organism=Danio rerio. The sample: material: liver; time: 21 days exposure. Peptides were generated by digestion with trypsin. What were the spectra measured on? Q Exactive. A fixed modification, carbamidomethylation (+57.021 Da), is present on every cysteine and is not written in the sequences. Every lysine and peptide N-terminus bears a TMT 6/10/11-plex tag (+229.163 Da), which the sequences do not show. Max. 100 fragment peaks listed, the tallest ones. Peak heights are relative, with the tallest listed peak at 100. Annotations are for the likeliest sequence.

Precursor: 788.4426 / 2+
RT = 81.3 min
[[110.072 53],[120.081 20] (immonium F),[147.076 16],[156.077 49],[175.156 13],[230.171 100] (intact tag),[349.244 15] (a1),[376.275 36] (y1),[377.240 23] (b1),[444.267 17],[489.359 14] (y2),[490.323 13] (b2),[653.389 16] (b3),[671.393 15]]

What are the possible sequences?
FLYMTSDLK [secure, 99%]

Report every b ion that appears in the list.
b1, b2 and b3.

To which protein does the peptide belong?
Glutathione S-transferase kappa 1 (gstk1, A0AB32T2G0), residues 63 to 71.